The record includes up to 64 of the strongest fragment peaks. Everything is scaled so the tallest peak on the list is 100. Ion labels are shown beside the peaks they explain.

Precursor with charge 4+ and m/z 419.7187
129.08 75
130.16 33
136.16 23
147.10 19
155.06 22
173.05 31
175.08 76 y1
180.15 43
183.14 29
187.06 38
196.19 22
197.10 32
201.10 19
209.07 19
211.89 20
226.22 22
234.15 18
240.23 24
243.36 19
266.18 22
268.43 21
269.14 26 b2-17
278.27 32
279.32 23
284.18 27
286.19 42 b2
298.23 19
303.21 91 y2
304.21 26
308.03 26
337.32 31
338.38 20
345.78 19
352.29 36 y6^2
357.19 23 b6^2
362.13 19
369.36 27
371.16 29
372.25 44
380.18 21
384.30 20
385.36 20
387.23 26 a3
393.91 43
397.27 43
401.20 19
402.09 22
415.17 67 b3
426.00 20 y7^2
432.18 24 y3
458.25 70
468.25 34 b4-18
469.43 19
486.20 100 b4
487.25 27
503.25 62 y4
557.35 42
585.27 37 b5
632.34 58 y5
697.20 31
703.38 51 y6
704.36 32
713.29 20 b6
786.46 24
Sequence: EREAVQLM(+15.99)AEAEKR, very strong, 99%
Modified residues: oxidation on M8; Molecular formula: C68H118N22O25S; Bonds covered: 12 of 13; Protein match: Beta-soluble NSF attachment protein (Napb, P85969); Protein positions: 7-20; Neutral mass: 1674.846 Da

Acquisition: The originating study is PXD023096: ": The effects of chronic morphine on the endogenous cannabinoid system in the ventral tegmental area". Organism(s): Rattus norvegicus. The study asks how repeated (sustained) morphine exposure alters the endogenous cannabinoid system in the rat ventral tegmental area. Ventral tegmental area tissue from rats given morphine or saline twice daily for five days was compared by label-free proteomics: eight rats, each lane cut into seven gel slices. Experimental condition: strain: Sprague Dawley; material: ventral tegmental area tissue; extract: RIPA lysate, SDS-PAGE in-gel trypsin digest. Recorded on Orbitrap Fusion Lumos. Expect fragment mass errors of up to 0.5 m/z.